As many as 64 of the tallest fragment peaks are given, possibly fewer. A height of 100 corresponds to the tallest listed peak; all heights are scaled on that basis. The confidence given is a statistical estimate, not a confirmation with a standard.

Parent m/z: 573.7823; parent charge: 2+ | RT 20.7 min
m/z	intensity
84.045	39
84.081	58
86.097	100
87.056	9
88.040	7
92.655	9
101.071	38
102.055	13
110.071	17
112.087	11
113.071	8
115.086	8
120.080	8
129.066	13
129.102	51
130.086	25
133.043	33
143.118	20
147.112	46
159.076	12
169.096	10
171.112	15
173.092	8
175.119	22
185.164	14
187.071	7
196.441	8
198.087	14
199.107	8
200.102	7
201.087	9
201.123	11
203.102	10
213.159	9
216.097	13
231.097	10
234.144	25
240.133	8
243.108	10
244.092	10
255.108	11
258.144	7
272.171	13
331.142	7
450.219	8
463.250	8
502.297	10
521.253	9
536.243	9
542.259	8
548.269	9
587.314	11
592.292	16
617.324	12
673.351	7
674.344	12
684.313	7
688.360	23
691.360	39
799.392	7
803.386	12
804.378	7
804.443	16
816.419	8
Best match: LGC(+57.02)QADGAAGVK [near certain, 99%]
Chemical formula: C46H79N15O17S
Backbone bonds with an ion: 6 of 11
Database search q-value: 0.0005
Protein match: G protein-coupled receptor kinase (grk5l, A0A671VSG5)
Residues: 423-434
Organism: Sparus aurata
Measured neutral mass: 1145.550 Da
Residues whose order the peaks leave open: L1-G2, G7-V11
Peak labels:
84.045	39	Imm-Q-NH3
84.081	58	Imm-K-NH3
86.097	100	Imm-L/I
87.056	9	none
88.040	7	Imm-D
92.655	9	none
101.071	38	Imm-Q
102.055	13	none
110.071	17	none
112.087	11	none
113.071	8	none
115.086	8	none
120.080	8	none
129.066	13	none
129.102	51	y1-H2O
130.086	25	y1-NH3
133.043	33	Imm-C(cam)
143.118	20	a2
147.112	46	y1
159.076	12	none
169.096	10	none
171.112	15	b2
173.092	8	none
175.119	22	none
185.164	14	none
187.071	7	none
196.441	8	none
198.087	14	none
199.107	8	none
200.102	7	GAA internal
201.087	9	none
201.123	11	none
203.102	10	none
213.159	9	none
216.097	13	none
231.097	10	none
234.144	25	none
240.133	8	none
243.108	10	none
244.092	10	ADG internal
255.108	11	none
258.144	7	none
272.171	13	none
331.142	7	b3
450.219	8	none
463.250	8	none
502.297	10	y6
521.253	9	none
536.243	9	none
542.259	8	none
548.269	9	none
587.314	11	none
592.292	16	none
617.324	12	y7
673.351	7	none
674.344	12	none
684.313	7	none
688.360	23	y8
691.360	39	none
799.392	7	y9-NH3
803.386	12	none
804.378	7	none
804.443	16	none
816.419	8	y9

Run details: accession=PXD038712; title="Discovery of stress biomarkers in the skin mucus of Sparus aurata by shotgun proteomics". Organism of origin: Sparus aurata. Conditions of this sample: material: skin mucus; treatment: hypoxia. The digesting enzyme was trypsin. Instrument | Q Exactive.